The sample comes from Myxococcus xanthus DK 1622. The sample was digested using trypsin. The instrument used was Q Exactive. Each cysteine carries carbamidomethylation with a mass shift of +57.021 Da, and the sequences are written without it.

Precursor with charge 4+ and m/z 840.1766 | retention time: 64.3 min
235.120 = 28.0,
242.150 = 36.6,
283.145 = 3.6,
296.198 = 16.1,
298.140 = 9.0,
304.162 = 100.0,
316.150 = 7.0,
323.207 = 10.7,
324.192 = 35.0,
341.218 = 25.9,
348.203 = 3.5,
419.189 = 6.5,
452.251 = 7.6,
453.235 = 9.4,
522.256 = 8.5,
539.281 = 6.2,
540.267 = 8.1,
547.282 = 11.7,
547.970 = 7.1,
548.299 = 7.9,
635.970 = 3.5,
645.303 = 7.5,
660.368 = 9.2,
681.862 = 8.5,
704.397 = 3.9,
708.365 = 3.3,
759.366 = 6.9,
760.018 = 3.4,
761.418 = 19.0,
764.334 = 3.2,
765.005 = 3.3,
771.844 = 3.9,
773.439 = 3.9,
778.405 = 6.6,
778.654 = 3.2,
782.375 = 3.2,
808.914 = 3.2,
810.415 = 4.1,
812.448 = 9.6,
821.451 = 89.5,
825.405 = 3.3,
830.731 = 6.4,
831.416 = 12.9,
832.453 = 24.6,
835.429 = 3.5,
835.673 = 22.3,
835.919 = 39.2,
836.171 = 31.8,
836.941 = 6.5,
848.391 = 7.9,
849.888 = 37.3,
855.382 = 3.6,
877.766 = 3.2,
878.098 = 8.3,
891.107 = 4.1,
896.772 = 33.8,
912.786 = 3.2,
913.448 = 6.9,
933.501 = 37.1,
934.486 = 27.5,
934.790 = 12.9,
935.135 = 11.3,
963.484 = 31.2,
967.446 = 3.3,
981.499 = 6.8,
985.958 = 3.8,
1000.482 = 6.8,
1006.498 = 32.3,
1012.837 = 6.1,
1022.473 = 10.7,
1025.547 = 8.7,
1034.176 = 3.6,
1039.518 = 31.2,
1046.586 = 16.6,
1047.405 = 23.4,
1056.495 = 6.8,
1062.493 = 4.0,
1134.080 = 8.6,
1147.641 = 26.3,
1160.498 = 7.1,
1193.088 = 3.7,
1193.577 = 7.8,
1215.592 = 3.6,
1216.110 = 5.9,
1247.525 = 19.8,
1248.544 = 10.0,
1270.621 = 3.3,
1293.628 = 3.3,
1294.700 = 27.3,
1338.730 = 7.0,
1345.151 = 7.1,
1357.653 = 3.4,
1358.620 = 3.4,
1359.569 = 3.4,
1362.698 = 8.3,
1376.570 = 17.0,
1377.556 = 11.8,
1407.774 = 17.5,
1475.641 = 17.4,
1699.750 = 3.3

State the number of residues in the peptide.
29 residues in total.

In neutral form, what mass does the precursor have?
(m/z − 1.00728) × 4 = 3356.677 Da.

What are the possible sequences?
QLVESIGSDYSEHRDPHLFTLTATLKDER - 0.99

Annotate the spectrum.
235.120  int. PH
242.150  b2
298.140  int. VES-H2O
304.162  y2
316.150  int. VES
323.207  b3-H2O
324.192  b3-NH3
341.218  b3
348.203  int. PHL
419.189  y3
452.251  b4-H2O
453.235  b4-NH3
539.281  b5-H2O
540.267  b5-NH3
547.282  y4
547.970  y14+++
548.299  y14+++ isotope
660.368  y5
704.397  y12++
761.418  y6
810.415  y20+++
812.448  y14-H2O++
821.451  y14++
832.453  y7
835.673  prec-H2O++++
835.919  prec-NH3++++
836.171  prec-NH3++++ isotope
849.888  b15-H2O++
877.766  y22+++
878.098  y22+++ isotope
896.772  y23+++
933.501  y8
963.484  y25+++
967.446  b17-NH3++
1006.498  y26+++
1025.547  y17++
1039.518  y27+++
1046.586  y9
1147.641  y10
1294.700  y11
1407.774  y12
1699.750  b15-NH3

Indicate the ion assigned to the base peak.
At m/z 304.162 the ion is y2, which denotes the last 2 residues (ER), charge 1+.

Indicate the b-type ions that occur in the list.
b2 and b3.